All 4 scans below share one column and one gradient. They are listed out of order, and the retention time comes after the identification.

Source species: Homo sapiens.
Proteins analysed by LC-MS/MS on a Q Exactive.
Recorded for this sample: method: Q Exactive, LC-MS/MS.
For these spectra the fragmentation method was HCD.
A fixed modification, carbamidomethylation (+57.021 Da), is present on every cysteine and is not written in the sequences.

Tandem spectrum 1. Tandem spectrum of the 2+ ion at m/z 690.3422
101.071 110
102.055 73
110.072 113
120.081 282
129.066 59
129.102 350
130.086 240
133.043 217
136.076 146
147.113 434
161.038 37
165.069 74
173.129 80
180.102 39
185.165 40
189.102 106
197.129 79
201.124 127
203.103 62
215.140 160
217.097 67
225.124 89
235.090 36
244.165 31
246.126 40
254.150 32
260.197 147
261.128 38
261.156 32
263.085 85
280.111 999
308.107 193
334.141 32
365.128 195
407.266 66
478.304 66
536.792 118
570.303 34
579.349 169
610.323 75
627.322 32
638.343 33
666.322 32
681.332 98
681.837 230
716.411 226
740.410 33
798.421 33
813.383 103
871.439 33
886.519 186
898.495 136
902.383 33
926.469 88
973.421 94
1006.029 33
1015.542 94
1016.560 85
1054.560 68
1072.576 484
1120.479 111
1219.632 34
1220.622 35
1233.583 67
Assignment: CFGEGIHTAFLK - very high, 99%
Ion assignments:
ion	m/z
y1	147.11
y2	260.20
y3	407.27
y4	478.30
y5	579.35
y6	716.41
y8	886.52
y9	1015.54
y10	1072.58
y10 2+	536.79
y11	1219.63
y11 2+	610.32
b2	308.11
b3	365.13
b8	902.38
b9	973.42
b10	1120.48
b11	1233.58
y1-H2O	129.10
y1-NH3	130.09
y10-H2O	1054.56
a1	133.04
a2	280.11
prec-H2O 2+	681.33
prec-NH3 2+	681.84
internal FGE	334.14
immonium E	102.06
immonium H	110.07
immonium F	120.08
Recorded at 110.5 min

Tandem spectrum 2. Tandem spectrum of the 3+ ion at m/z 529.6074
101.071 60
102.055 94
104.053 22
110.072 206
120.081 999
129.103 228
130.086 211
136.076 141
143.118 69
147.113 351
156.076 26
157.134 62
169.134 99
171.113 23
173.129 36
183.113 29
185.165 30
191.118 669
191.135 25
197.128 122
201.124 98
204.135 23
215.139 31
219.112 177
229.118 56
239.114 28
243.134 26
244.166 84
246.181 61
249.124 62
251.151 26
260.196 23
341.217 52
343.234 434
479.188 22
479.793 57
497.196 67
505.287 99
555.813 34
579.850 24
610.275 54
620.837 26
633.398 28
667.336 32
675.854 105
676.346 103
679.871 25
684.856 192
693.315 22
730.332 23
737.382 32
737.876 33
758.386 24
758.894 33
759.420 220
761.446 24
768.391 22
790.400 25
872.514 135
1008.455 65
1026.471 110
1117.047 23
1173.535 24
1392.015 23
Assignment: AFEETHLTSLDPVK - very high, 99%
Ion assignments:
ion	m/z
y1	147.11
y2	246.18
y3	343.23
y7	759.42
y8	872.51
y9 2+	505.29
y10 2+	555.81
y12 2+	684.86
y13 2+	758.39
b2	219.11
y1-H2O	129.10
y1-NH3	130.09
y12-H2O 2+	675.85
y12-NH3 2+	676.35
a2	191.12
internal PV-CO	169.13
internal SL-CO	173.13
internal SL-H2O	183.11
internal PV	197.13
internal SL	201.12
internal LT	215.14
internal LD	229.12
internal TH	239.11
internal HL	251.15
internal EETH	497.20
immonium E	102.06
immonium H	110.07
immonium F	120.08
y13 2+ M+1	758.89
Recorded at 111.5 min

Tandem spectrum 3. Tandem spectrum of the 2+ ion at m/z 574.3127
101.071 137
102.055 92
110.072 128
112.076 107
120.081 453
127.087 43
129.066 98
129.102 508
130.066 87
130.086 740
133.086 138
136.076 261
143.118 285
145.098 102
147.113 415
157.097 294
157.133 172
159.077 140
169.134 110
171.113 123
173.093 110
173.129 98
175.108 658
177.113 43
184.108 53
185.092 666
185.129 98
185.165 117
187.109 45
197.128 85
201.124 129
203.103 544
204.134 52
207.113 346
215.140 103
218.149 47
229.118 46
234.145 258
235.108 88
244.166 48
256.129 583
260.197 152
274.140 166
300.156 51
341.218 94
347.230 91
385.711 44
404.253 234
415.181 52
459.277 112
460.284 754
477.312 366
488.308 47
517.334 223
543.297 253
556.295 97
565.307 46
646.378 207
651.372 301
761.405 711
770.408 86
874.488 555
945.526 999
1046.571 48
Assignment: TTALDELGLSK - very high, 99%
Ion assignments:
ion	m/z
y1	147.11
y2	234.15
y3	347.23
y4	404.25
y5	517.33
y6	646.38
y7	761.41
y8	874.49
y9	945.53
y10	1046.57
b2	203.10
b3	274.14
y1-H2O	129.10
y1-NH3	130.09
b2-H2O	185.09
b3-H2O	256.13
a2	175.11
prec-H2O 2+	565.31
internal LG-CO	143.12
internal TA-CO	145.10
internal AL-CO	157.13
internal LG	171.11
internal TA	173.09
internal LS-CO	173.13
internal AL	185.13
internal LS	201.12
internal LD	229.12
internal ALD	300.16
internal DELG	415.18
immonium E	102.06
Recorded at 116.9 min

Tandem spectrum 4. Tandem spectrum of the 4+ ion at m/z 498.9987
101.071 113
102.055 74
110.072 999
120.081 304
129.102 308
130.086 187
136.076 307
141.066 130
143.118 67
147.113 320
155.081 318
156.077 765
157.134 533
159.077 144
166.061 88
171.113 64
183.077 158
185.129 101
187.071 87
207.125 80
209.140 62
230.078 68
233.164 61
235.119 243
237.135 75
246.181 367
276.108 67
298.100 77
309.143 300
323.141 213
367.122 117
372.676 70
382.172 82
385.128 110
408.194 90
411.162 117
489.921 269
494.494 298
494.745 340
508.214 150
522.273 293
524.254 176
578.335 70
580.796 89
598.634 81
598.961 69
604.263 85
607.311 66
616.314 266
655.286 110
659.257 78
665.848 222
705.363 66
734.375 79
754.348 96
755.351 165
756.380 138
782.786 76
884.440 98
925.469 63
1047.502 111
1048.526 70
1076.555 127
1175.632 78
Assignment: QADNPHVALYQARFPEH - very high, 99%
Ion assignments:
ion	m/z
y1	156.08
y3	382.17
y6	756.38
y7	884.44
y8	1047.50
y8 2+	524.25
y9 2+	580.80
y10 2+	616.31
y11 2+	665.85
y12 2+	734.38
y12 3+	489.92
y13 3+	522.27
y15 3+	598.63
y10-H2O 2+	607.31
b2-NH3	183.08
b3-NH3	298.10
b4-H2O	411.16
b5-H2O	508.21
b6-H2O 2+	323.14
b7-H2O 2+	372.68
b8-H2O 2+	408.19
a1	101.07
prec-H2O 4+	494.49
prec-NH3 4+	494.75
internal VA-CO	143.12
internal AL-CO	157.13
internal AD-CO	159.08
internal VA	171.11
internal AL	185.13
internal AD	187.07
internal PH-CO	207.13
internal HV-CO	209.14
internal DN	230.08
internal PH	235.12
internal HV	237.14
immonium E	102.06
immonium H	110.07
immonium F	120.08
immonium Y	136.08
Recorded at 91.7 min